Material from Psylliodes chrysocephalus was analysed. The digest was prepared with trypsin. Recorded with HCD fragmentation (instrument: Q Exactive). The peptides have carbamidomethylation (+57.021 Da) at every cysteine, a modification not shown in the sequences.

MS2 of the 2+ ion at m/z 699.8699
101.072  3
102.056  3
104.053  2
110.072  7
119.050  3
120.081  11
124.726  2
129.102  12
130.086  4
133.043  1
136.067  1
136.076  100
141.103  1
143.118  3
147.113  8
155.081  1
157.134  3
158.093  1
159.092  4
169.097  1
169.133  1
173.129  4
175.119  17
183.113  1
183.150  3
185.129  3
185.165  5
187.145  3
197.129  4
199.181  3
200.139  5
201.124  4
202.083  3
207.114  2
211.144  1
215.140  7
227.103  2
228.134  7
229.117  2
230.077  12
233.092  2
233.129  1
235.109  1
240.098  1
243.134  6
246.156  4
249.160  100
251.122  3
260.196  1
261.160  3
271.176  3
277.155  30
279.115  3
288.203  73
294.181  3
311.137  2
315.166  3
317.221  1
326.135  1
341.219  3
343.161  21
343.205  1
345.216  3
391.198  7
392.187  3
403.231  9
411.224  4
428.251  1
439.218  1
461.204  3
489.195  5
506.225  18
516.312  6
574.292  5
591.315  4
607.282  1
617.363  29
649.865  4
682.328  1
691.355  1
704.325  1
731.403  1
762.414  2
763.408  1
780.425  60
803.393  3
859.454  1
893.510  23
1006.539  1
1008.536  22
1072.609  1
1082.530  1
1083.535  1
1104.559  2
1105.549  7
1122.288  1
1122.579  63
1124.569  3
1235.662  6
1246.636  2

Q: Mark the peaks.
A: 136.076 Y immonium; 158.093 y1-NH3; 175.119 y1; 187.145 internal TL-CO; 197.129 internal TL-H2O; 200.139 internal LN-CO; 201.124 internal DL-CO; 202.083 internal ND-CO; 215.140 internal TL; 228.134 internal LN; 229.117 internal DL; 230.077 internal ND; 249.160 a2; 271.176 y2-NH3; 277.155 b2; 288.203 y2; 343.161 internal LND; 391.198 b3; 403.231 y3; 489.195 b4-NH3; 506.225 b4; 516.312 y4; 617.363 y5; 691.355 prec-NH3^2+; 762.414 y6-H2O; 780.425 y6; 893.510 y7; 1008.536 y8; 1104.559 y9-H2O; 1105.549 y9-NH3; 1122.579 y9; 1235.662 y10

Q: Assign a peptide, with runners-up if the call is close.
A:
- YLNDLYTLDIR (0.99)

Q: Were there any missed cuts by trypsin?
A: It has none.